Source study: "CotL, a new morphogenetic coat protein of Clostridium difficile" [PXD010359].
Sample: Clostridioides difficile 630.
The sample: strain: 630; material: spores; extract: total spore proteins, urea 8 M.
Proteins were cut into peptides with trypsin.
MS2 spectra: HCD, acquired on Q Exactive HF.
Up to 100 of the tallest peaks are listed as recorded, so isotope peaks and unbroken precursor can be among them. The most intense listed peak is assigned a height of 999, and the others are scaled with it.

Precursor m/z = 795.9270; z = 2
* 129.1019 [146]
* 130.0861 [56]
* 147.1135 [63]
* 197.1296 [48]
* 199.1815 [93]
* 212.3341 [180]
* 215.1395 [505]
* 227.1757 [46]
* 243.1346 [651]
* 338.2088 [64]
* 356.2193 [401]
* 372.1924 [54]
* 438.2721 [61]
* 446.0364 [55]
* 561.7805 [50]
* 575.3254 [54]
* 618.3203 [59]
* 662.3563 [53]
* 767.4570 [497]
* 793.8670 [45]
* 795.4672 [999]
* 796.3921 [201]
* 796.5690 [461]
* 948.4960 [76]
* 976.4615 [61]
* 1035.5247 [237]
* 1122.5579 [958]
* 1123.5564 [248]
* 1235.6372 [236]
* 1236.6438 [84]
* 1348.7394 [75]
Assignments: 147.11 -> y1 | 438.27 -> y3 | 575.33 -> y4 | 662.36 -> y5 | 948.50 -> y8 | 1035.52 -> y9 | 1122.56 -> y10 | 561.78 -> y10(2+) | 1235.64 -> y11 | 618.32 -> y11(2+) | 1348.74 -> y12 | 243.13 -> b2 | 356.22 -> b3 | 129.10 -> y1-H2O | 130.09 -> y1-NH3 | 338.21 -> b3-H2O | 215.14 -> a2 | 199.18 -> internal-LL-CO | 227.18 -> internal-LL | 1123.56 -> y10 M+1 | 1236.64 -> y11 M+1
Ranking:
- ELLISSANTSHYKK (0.99)
Modifications: none; Precursor mass error: -1.2 ppm; Bonds covered: 9 of 13; Source protein: Transcriptional regulator, Crp family (CD630_06290, Q189H6); Location: 26-39; Species: Clostridioides difficile; Measured neutral mass: 1589.839 Da; Order not fixed by the main ion series: E1-L2, A7-T9, Y12-K13